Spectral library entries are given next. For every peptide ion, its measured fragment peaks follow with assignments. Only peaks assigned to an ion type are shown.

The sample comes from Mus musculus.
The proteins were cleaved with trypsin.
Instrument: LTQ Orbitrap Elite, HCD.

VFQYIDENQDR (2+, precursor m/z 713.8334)
158.094 <29> y(1)-NH3;
175.119 <118> y(1);
219.149 <508> a(2);
247.144 <328> b(2);
264.134 <65> internal QY-CO;
276.134 <231> internal FQ;
290.146 <62> y(2);
292.129 <81> internal QY;
347.210 <26> a(3);
372.150 <46> internal ENQ;
375.203 <622> b(3);
418.203 <57> y(3);
445.207 <37> y(7)++;
510.271 <76> a(4);
532.249 <201> y(4);
538.266 <236> b(4);
552.280 <49> internal FQYI;
581.760 <588> y(9)-H2O++;
590.766 <143> y(9)++;
651.353 <50> b(5);
661.287 <339> y(5);
664.305 <73> y(10)++;
704.826 <72> p-H2O++;
705.320 <144> p-NH3++;
776.317 <1000> y(6);
889.401 <758> y(7);
1052.463 <956> y(8);
1163.501 <127> y(9)-NH3;
1180.519 <230> y(9)
Match confidence: 99%